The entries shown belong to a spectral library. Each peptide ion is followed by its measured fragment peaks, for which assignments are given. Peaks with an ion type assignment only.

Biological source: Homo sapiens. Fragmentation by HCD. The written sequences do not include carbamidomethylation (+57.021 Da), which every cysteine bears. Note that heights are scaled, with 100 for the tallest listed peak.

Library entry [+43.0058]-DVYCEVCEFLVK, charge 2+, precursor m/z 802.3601
120.081	6	Imm-F
129.102	15	y1-H2O
130.086	25	y1-NH3
133.043	14	Imm-C(cam)
136.076	100	Imm-Y
147.113	44	y1
159.040	11	b1
230.114	18	a2
246.181	22	y2
258.108	81	b2
260.107	6	int(VC)
262.086	10	int(CE-CO)
277.119	7	int(EF)
290.081	49	int(CE)
324.101	23	int(YC)
359.265	25	y3
371.138	10	int(CEV-H2O)
389.149	42	int(CEV)
390.203	10	int(EFL)
393.177	6	a3
419.140	7	int(CEF-H2O)
421.171	31	b3
437.148	45	int(CEF)
453.143	22	int(YCE)
489.273	7	int(EFLV)
506.333	30	y4
518.194	6	int(EVCE)
536.219	12	int(VCEF)
549.178	6	int(CEVC)
550.233	19	int(CEFL)
552.212	8	int(VYCE)
581.202	9	b4
635.378	13	y5
710.247	11	b5
795.409	39	y6
809.316	7	b6
894.475	34	y7
1023.518	34	y8
1183.548	35	y9
1346.617	10	y10
1358.551	8	b10
Match confidence: 99%